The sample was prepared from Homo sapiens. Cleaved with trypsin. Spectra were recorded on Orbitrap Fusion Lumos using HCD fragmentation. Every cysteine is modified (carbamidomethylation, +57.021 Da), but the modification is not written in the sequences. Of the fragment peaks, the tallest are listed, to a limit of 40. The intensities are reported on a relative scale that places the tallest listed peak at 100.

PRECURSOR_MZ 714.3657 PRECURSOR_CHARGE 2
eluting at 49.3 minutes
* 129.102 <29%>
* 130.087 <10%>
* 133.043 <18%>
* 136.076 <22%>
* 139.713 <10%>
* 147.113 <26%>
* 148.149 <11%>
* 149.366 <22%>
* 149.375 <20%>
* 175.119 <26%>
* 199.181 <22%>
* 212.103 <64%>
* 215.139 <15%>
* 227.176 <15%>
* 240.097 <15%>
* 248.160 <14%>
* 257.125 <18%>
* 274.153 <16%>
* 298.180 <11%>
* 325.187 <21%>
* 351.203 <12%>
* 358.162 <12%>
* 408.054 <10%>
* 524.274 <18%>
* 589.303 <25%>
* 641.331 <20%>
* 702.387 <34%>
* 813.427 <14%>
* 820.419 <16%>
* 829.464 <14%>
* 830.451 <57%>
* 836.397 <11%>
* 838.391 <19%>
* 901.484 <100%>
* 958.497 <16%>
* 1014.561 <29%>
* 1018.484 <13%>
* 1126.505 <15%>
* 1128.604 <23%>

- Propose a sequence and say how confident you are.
  DSPNLAQLQQASR 0.99

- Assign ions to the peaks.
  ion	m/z
y1	175.119
int(PNL)	325.187
y5	589.303
y6	702.387
y7-17	813.427
y7	830.451
y8	901.484
y9	1014.561
y10	1128.604